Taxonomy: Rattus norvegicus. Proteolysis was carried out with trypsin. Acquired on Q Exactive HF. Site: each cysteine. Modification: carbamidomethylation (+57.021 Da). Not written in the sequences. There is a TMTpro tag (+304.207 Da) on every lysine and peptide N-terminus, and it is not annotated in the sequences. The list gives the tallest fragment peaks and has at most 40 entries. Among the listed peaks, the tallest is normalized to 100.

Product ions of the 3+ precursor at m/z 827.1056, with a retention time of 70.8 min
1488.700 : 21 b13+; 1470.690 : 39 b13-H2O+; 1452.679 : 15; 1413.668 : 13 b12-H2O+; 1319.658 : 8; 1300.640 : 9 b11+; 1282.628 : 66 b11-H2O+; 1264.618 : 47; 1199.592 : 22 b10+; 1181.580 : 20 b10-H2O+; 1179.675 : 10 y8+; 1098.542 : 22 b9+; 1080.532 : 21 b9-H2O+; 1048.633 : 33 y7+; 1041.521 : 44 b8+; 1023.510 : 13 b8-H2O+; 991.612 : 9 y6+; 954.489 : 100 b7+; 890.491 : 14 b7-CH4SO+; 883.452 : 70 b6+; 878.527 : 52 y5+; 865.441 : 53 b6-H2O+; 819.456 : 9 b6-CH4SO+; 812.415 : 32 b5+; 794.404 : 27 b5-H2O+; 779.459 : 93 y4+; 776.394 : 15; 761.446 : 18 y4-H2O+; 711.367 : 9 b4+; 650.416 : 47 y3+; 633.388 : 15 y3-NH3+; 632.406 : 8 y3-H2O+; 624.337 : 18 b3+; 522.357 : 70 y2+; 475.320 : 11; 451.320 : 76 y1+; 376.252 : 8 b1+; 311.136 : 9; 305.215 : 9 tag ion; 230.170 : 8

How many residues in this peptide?
A total of 19 residues.

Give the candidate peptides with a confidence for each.
ATM(ox)STAASGTTMGLVEQAK, high

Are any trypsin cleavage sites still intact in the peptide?
There are none.

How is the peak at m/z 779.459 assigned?
m/z 779.459 represents y4+, namely the last 4 residues (EQAK), charge 1+.

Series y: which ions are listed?
y1, y2, y3, y4, y5, y6, y7 and y8.

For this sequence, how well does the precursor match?
The error is -0.2 ppm relative to the theoretical m/z of 827.1058.